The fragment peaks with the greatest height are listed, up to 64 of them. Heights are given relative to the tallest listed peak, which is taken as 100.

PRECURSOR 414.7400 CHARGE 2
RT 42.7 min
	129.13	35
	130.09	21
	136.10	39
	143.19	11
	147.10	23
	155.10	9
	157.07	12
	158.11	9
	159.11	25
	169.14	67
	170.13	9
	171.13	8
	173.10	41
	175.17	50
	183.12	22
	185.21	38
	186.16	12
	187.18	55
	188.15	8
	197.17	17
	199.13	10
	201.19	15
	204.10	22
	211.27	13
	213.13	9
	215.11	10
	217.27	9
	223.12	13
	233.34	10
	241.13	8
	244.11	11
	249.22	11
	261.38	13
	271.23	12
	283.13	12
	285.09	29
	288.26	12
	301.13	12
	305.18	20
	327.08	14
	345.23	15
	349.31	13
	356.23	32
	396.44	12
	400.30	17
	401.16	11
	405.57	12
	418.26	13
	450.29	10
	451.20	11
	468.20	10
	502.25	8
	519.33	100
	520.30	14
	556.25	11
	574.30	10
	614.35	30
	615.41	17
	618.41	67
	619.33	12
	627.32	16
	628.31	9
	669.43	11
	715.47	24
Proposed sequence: LPVTGWR, probability 0.99
Monoisotopic mass: 827.4654 Da
Mass error: +0.1 ppm
Matched intensity: 30%
Cleavages seen: 6 of 6
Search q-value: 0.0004
Source protein: NAD kinase (ppnK, I7FN33)
Taxon: Mycolicibacterium smegmatis
Precursor neutral mass: 827.465 Da
Residues the ladder does not order: none
Matched peaks:
	129.13	35 n/a
	130.09	21 n/a
	136.10	39 n/a
	143.19	11 n/a
	147.10	23 n/a
	155.10	9 n/a
	157.07	12 n/a
	158.11	9 n/a
	159.11	25 immonium W
	169.14	67 n/a
	170.13	9 n/a
	171.13	8 n/a
	173.10	41 n/a
	175.17	50 y1
	183.12	22 a2
	185.21	38 n/a
	186.16	12 n/a
	187.18	55 n/a
	188.15	8 n/a
	197.17	17 n/a
	199.13	10 n/a
	201.19	15 n/a
	204.10	22 n/a
	211.27	13 b2
	213.13	9 n/a
	215.11	10 n/a
	217.27	9 n/a
	223.12	13 n/a
	233.34	10 n/a
	241.13	8 n/a
	244.11	11 n/a
	249.22	11 n/a
	261.38	13 n/a
	271.23	12 n/a
	283.13	12 n/a
	285.09	29 n/a
	288.26	12 n/a
	301.13	12 n/a
	305.18	20 n/a
	327.08	14 n/a
	345.23	15 n/a
	349.31	13 n/a
	356.23	32 n/a
	396.44	12 n/a
	400.30	17 y3-H2O
	401.16	11 n/a
	405.57	12 n/a
	418.26	13 y3
	450.29	10 b5-H2O
	451.20	11 n/a
	468.20	10 b5
	502.25	8 y4-NH3
	519.33	100 y4
	520.30	14 y4 isotope
	556.25	11 n/a
	574.30	10 n/a
	614.35	30 n/a
	615.41	17 n/a
	618.41	67 y5
	619.33	12 y5 isotope
	627.32	16 n/a
	628.31	9 n/a
	669.43	11 n/a
	715.47	24 y6

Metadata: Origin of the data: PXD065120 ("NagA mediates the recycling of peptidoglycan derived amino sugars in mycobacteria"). The biological material was derived from Mycolicibacterium smegmatis. Sample conditions: material: whole cells; medium: Middlebrook 7H9; time: mid-exponential phase (OD600 0.8); genotype: wild type. The peptides come from proteins digested with trypsin. MS instrument: Orbitrap Fusion. MS2 resolution: low (0.5 m/z tolerance).